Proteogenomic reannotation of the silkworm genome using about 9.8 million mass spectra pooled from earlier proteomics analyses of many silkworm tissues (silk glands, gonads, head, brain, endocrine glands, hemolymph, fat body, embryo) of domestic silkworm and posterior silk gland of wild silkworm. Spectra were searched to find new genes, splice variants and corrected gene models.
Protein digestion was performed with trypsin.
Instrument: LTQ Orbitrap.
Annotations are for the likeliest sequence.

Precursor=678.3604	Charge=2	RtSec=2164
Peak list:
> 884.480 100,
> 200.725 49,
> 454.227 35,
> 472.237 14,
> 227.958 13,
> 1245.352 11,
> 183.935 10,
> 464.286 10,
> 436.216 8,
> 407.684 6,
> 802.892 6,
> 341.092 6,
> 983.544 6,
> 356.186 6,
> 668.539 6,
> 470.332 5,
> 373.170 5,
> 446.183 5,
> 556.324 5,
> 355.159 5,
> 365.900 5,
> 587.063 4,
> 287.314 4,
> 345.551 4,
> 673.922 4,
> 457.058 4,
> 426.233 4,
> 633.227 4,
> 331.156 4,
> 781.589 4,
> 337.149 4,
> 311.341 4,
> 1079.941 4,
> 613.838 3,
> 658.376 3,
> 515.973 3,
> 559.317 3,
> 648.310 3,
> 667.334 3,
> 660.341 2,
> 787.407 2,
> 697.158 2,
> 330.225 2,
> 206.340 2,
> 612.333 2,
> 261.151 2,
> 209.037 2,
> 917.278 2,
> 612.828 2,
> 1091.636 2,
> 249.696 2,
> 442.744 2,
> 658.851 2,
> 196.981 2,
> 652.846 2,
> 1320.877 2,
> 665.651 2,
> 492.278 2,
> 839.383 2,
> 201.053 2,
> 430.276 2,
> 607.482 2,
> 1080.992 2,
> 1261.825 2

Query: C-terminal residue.
Arginine (R).

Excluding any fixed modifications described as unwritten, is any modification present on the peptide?
No.

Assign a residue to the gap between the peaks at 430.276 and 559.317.
The observed gap, 129.041, agrees with the residue mass of glutamate (E), 129.043.

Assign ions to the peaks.
430.276: y(4), 559.317: y(5), 884.480: y(8), 442.744: y(8)++, 983.544: y(9), 492.278: y(9)++, 556.324: y(10)++, 613.838: y(11)++, 373.170: b(3), 472.237: b(4), 355.159: b(3)-H2O, 454.227: b(4)-H2O

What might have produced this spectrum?
EDKVPEVEAALR
Estimated confidence: very strong
Next best: none

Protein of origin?
27 kDa glycoprotein (Q8T113), residues 37 to 48.

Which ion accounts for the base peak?
The signal at m/z 884.480 is annotated y(8): the last 8 residues (PEVEAALR), charge 1+.

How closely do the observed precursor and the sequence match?
Theory gives m/z 678.3619; the error is then -2.2 ppm.